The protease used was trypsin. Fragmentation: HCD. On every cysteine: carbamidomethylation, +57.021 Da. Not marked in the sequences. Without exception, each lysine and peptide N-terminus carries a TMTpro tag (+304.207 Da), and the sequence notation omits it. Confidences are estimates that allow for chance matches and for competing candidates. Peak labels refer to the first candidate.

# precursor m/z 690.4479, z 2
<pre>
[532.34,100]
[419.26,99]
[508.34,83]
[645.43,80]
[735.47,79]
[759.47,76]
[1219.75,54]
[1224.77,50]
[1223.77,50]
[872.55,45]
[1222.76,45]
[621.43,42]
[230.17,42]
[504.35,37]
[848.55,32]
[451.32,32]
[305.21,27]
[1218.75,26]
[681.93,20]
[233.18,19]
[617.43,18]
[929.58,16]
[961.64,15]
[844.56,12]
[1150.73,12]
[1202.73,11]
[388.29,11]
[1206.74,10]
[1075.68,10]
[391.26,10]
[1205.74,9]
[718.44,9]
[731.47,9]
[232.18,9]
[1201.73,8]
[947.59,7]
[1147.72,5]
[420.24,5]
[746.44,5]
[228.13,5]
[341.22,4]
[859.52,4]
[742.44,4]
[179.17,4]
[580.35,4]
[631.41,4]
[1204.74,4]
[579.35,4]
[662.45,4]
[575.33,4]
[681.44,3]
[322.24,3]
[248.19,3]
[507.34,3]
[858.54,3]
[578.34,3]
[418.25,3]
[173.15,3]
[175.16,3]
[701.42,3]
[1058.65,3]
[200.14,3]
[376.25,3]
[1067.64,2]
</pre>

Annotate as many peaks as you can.
451.32 → y1
508.34 → y2
621.43 → y3
735.47 → y4
848.55 → y5
961.64 → y6
419.26 → b1
532.34 → b2
645.43 → b3
759.47 → b4
872.55 → b5
929.58 → b6
718.44 → y4-NH3
742.44 → b4-NH3
391.26 → a1
504.35 → a2
617.43 → a3
731.47 → a4
844.56 → a5
681.44 → precursor-H2O++
681.93 → precursor-NH3++
200.14 → internal-IN-CO
228.13 → internal-IN
341.22 → internal-LIN
305.21 → intact tag

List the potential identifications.
NLINLGK
Estimated confidence: near certain

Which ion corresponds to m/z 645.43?
m/z 645.43 is identified as b3, representing the first 3 residues (NLI), charge 1+.

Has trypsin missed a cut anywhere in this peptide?
None present.

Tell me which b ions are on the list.
b1, b2, b3, b4, b5 and b6.